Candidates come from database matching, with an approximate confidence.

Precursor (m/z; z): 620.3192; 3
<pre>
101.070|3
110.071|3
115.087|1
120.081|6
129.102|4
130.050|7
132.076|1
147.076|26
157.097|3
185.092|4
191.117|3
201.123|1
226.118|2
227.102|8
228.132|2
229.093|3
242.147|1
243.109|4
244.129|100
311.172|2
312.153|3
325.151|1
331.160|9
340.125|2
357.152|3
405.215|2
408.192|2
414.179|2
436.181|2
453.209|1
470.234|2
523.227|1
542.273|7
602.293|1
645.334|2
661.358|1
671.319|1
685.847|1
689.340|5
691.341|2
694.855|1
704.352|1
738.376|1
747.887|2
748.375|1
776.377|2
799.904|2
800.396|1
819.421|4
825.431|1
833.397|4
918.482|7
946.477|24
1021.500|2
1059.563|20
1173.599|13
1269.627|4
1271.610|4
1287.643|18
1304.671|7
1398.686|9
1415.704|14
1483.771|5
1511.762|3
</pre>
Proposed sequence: KFEHFSGLLNNQLSPQ (firm)
Modifications: none
Molecular formula: C84H127N23O25
Mass error: -0.8 ppm
Share of listed intensity explained: 85%
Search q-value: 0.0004
Observed mass: 1857.936 Da
Order not shown by the fragments: K1-E3
Identified fragments:
mz,ion
101.070,imm. Q
110.071,imm. H
120.081,imm. F
130.050,y1-NH3
147.076,y1
157.097,internal SP-CO
185.092,internal SP
201.123,internal LS
226.118,y2-H2O
227.102,y2-NH3
228.132,internal LN
229.093,internal NN
242.147,internal QL
243.109,internal NQ
244.129,y2
331.160,y3
357.152,internal NNQ
405.215,b3
408.192,b7-H2O^2+
414.179,internal FEH
470.234,internal LNNQ
542.273,b4
671.319,b5-H2O
689.340,b5
748.375,a6
776.377,b6
799.904,b14-NH3^2+
800.396,y7
833.397,b7
918.482,a8
946.477,b8
1059.563,b9
1173.599,b10
1269.627,b11-H2O
1287.643,b11
1398.686,b12-NH3
1415.704,b12
1511.762,b13-NH3

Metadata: Proteolytic enzyme: trypsin. The mass spectrometer used for acquisition was Orbitrap Fusion Lumos.